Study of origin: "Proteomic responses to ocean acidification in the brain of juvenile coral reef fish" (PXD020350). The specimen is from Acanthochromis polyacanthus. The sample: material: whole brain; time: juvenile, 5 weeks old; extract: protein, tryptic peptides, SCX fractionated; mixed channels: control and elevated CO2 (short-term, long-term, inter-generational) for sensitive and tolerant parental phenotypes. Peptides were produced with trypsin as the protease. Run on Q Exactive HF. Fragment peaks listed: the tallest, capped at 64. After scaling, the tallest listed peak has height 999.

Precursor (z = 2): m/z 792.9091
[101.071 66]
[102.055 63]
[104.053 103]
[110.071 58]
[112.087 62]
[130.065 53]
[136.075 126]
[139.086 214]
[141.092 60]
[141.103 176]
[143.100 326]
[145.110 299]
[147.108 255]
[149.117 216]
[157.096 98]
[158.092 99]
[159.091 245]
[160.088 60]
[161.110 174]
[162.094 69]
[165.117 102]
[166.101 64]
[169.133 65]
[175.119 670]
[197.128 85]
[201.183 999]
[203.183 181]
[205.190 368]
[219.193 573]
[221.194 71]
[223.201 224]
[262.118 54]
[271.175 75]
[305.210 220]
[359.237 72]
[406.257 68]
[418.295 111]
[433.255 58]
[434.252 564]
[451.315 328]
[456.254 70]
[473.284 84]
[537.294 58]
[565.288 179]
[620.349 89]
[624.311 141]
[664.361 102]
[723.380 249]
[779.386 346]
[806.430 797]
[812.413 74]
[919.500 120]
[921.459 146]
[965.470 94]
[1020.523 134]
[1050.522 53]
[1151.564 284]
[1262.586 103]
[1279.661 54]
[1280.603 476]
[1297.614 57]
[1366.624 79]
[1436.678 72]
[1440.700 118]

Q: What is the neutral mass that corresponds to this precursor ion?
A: 1583.804 Da, which is the difference m/z − 1.00728 multiplied by 2.

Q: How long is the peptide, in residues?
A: The peptide has 10 residues.

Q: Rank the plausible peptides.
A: (+304.21)-EMVDWFNAIR
Probability: 0.99

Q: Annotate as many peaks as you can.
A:
806.430,y6
175.119,y1
434.252,b1
1280.603,b8-NH3
779.386,b4
1151.564,y9
159.091,imm W
305.210,cleaved tag
565.288,b2
921.459,y7
1020.523,y8
104.053,imm M
664.361,b3
158.092,y1-NH3
965.470,b5
620.349,y5
473.284,y4
271.175,y2-NH3
359.237,y3
456.254,y4-NH3
406.257,a1
102.055,imm E
112.087,imm R-NH3
537.294,a2
1297.614,b8
262.118,internal-FN

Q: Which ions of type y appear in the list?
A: y1, y3, y4, y5, y6, y7, y8 and y9.

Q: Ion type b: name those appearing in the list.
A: b1, b2, b3, b4, b5 and b8.